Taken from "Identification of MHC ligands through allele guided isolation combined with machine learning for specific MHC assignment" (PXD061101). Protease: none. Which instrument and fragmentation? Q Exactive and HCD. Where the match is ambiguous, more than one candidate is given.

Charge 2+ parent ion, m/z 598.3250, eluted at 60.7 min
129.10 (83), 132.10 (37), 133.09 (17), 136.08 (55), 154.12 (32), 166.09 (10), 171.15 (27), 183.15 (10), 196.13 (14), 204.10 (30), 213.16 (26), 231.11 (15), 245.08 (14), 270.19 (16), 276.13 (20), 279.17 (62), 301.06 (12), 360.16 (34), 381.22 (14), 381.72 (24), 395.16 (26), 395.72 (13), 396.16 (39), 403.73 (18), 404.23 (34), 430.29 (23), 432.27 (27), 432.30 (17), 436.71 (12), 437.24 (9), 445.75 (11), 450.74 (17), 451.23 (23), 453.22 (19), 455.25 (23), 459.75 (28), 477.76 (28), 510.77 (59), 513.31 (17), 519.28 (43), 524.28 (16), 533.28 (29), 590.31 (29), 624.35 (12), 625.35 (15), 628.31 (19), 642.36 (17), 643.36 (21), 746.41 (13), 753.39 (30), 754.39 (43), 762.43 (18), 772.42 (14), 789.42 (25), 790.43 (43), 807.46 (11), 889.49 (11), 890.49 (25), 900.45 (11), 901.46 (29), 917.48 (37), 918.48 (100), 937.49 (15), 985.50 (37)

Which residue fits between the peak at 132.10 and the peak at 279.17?
The distance between the peaks is 147.07, which fits the residue mass of phenylalanine (F), 147.07.

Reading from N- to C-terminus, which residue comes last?
Leucine or isoleucine (L/I)

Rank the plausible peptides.
RIKDEFQFL (prob. 99%)

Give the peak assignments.
m/z 132.10: y1
m/z 270.19: b2
m/z 279.17: y2
m/z 513.31: b4
m/z 624.35: b5-H2O
m/z 642.36: b5
m/z 789.42: b6
m/z 889.49: a7
m/z 900.45: b7-NH3
m/z 917.48: b7

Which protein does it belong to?
Transducin-like enhancer protein 3 (TLE3, Q04726), residues 28 to 36.

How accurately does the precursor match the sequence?
A theoretical m/z of 598.3271 puts the error at -3.6 ppm.

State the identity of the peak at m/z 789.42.
m/z 789.42 is due to b6, that is, the first 6 residues (RIKDEF), charge 1+.

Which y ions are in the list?
y1 and y2.